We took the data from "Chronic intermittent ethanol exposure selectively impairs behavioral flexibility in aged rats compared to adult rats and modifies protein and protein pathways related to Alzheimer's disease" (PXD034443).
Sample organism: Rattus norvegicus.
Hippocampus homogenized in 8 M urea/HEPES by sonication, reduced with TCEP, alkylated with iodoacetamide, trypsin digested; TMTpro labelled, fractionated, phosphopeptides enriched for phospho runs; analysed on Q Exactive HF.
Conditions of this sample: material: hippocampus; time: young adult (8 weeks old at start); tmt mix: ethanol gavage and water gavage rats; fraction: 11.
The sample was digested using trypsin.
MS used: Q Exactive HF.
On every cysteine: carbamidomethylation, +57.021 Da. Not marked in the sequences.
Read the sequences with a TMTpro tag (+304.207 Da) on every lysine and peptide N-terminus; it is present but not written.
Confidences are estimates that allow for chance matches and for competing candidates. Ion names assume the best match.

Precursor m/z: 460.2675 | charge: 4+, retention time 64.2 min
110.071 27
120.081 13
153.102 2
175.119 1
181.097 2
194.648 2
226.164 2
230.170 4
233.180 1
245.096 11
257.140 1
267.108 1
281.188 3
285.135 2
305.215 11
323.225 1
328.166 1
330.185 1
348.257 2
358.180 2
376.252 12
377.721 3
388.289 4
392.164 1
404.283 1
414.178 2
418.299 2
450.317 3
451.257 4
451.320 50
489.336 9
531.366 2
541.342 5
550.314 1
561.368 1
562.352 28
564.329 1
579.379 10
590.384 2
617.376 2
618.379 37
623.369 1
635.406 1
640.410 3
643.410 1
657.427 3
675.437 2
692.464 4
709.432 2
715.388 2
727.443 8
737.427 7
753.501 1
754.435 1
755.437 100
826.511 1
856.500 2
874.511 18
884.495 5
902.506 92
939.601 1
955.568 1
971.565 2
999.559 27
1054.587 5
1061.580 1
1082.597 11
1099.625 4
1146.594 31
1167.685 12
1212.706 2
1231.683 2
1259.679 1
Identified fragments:
* 451.320 = y(1) +K
* 226.164 = y(1)²⁺
* 579.379 = y(2) +Q
* 692.464 = y(3) +L
* 376.252 = b(1) +A
* 489.336 = b(2) +L
* 618.379 = b(3) +E
* 755.437 = b(4) +H
* 902.506 = b(5) +F
* 999.559 = b(6) +P
* 1146.594 = b(7) +M(ox)
* 1259.679 = b(8) +L
* 561.368 = y(2)-H2O
* 562.352 = y(2)-NH3
* 675.437 = y(3)-NH3
* 737.427 = b(4)-H2O
* 884.495 = b(5)-H2O
* 1082.597 = b(7)-CH4SO
* 348.257 = a(1)
* 590.384 = a(3)
* 727.443 = a(4)
* 874.511 = a(5)
* 971.565 = a(6)
* 1231.683 = a(8)
* 245.096 = internal PM(ox)
* 257.140 = internal HF-CO
* 267.108 = internal EH
* 285.135 = internal HF
* 358.180 = internal PM(ox)L
* 392.164 = internal FPM(ox)
* 414.178 = internal EHF
* 110.071 = imm. H
* 120.081 = imm. F
* 305.215 = tag ion
Leading candidate: ALEHFPM(ox)LQK, 0.99
Elemental formula: C72[13C]14H138N16[15N]4O21S
Intensity explained: 85%
Bond coverage: 9 of 9
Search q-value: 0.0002
Stretches of unproven order: none